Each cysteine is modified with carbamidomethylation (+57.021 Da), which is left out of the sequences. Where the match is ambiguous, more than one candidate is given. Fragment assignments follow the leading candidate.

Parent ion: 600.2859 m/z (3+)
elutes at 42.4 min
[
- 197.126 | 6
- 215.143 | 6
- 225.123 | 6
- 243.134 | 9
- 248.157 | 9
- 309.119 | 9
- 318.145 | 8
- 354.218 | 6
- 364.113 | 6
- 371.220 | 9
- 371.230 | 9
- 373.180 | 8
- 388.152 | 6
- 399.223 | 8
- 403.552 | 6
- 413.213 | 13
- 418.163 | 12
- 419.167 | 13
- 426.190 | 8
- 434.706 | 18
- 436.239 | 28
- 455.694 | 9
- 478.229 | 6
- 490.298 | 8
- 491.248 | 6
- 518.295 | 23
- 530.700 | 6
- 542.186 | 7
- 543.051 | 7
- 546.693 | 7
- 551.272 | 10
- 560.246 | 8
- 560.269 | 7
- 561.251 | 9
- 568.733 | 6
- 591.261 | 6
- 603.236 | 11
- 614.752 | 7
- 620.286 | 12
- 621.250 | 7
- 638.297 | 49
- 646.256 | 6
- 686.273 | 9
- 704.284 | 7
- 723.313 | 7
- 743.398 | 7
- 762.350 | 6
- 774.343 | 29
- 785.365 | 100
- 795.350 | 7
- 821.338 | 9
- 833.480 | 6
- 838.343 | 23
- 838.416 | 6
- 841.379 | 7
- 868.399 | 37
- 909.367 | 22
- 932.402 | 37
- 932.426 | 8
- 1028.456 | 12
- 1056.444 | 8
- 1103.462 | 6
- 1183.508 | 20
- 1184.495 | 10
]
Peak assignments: 413.21 is y3; 490.30 is a4; 518.30 is b4; 560.25 is y4; 723.31 is y5; 743.40 is b6; 762.35 is b12(2+); 774.34 is y6-CH4SO; 838.34 is y6; 909.37 is y7; 1056.44 is y8; 1184.50 is y9
Match: FKELPQFADYM(ox)HEK
Posterior probability: 0.99
Other candidates: none
Molecular formula: C83H119N19O24S
Theoretical neutral mass: 1797.8396 Da
Explained intensity: 20%
Cleavages seen: 9 of 13
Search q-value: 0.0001
Measured neutral mass: 1797.836 Da

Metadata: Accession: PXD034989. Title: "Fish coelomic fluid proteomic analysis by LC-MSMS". Enzyme: trypsin. What were the spectra measured on? timsTOF Pro.